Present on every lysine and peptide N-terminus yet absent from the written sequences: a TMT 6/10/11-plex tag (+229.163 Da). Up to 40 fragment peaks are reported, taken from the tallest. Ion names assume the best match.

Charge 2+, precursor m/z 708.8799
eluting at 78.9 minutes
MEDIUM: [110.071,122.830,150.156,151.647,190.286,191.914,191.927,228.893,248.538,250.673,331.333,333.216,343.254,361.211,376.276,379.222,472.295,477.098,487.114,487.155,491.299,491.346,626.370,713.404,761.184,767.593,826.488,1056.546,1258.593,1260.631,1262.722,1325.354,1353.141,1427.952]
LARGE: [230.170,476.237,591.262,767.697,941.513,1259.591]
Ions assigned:
m/z 376.276: y1
m/z 626.370: y3
m/z 713.404: y4
m/z 826.488: y5
m/z 941.513: y6
m/z 1056.546: y7
m/z 361.211: b1
m/z 476.237: b2
m/z 591.262: b3
m/z 333.216: a1
m/z 230.170: whole tag
Sequence: MN(+0.98)DISYSK
Reliability: confident, 99%
Other candidates: none close
Chemical formula: C56[13C]8H103N11[15N]2O20S
Error: +5.7 ppm
Explained intensity: 43%
Backbone bonds with an ion: 6 of 7
Taxon: Lacticaseibacillus rhamnosus

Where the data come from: The sample material stems from Lacticaseibacillus rhamnosus. Sample conditions: strain: BS-Pro-8 (KCTC 15876BP); material: bacterial vesicles (extracellular vesicles and cell-derived vesicles, pooled); method: TMT 6-plex, nano-LC C18, Orbitrap Exploris 480; tmt channels: extracellular vesicles and cell-derived vesicles. Protein digestion was performed with trypsin. Fragmentation technique: HCD.